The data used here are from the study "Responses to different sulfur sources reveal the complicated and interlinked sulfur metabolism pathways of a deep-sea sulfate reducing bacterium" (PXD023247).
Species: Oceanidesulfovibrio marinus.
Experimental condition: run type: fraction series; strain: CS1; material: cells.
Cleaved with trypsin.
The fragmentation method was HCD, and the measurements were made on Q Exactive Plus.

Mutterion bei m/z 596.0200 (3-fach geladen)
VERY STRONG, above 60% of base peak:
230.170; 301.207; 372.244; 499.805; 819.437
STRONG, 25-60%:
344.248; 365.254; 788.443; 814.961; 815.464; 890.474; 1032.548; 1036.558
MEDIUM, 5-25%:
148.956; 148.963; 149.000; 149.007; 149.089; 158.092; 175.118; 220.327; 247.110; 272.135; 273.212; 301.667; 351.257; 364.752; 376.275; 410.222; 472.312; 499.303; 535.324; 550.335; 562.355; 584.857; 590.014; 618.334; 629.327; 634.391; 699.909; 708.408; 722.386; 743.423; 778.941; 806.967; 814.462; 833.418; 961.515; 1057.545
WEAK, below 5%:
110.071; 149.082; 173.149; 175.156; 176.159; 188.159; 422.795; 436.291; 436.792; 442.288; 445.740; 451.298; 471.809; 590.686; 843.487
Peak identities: 158.092 (y1-17) | 175.118 (y1) | 230.170 (whole tag) | 272.135 (y3-17) | 273.212 (a1) | 301.207 (b1) | 344.248 (a2) | 365.254 (b3(2+)) | 372.244 (b2) | 442.288 (b5(2+)) | 499.805 (b6(2+)) | 535.324 (b7(2+)) | 584.857 (b8(2+)) | 590.014 (parent-18(3+)) | 618.334 (y6) | 634.391 (b9(2+)) | 699.909 (b10(2+)) | 743.423 (y13(2+)) | 788.443 (y8) | 1057.545 (y11)
Peptide: [TMT6plex]-AAK[TMT6plex]PGDAVVMVGGR, 99%
Elemental formula: C72[13C]8H138N20[15N]2O21S | Theoretical neutral mass: 1785.0337 Da | Bonds covered: 10 of 13 | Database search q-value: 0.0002 | Protein match: Phosphoribosylformylglycinamidine synthase subunit PurL (purL, A0ABX6NF98) | Protein's organism: Oceanidesulfovibrio marinus | Residues whose order the peaks leave open: P4-G5, V11-G13